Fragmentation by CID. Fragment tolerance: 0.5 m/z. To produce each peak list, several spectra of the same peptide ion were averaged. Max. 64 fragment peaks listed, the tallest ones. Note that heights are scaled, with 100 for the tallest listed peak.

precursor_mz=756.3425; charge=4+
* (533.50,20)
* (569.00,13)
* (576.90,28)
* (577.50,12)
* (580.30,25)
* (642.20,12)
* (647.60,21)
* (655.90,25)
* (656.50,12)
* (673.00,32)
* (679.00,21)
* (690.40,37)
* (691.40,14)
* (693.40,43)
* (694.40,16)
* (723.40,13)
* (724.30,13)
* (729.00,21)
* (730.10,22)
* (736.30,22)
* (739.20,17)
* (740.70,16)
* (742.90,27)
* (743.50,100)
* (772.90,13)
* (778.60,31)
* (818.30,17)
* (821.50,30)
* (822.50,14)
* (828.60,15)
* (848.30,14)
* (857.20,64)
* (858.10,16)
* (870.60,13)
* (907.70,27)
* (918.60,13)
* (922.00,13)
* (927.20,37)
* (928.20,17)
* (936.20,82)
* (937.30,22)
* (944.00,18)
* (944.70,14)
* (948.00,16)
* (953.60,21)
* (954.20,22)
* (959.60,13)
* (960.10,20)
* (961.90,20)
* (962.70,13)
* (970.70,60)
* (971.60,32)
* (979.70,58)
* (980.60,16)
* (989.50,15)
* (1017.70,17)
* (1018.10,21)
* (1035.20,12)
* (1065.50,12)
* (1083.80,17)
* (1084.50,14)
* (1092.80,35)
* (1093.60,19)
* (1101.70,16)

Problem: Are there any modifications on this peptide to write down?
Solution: The answer is yes: oxidation on M17.

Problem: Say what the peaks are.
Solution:
  690.40 y6+
  989.50 y9+ +GNQ
  828.60 y14++
  857.20 y15++ +G
  936.20 y17++ +GT
  979.70 y18++ +S
  1101.70 y20++ +DE
  580.30 b4+
  693.40 b5+ +I
  821.50 b6+ +Q
  1065.50 b8+ +DE
  533.50 b8++
  576.90 b9++ +S
  655.90 b11++ +GT
  870.60 b15++
  944.00 b16++ +F
  1017.70 b17++ +M[Oxidation]
  778.60 b20+++ +GNQ
  691.40 y6+ M+1
  694.40 b5+ M+1
  822.50 b6+ M+1

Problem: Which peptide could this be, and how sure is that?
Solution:
  RFEFIQDESGTGDKEFM[Oxidation]GNQDNNSLK: 0.99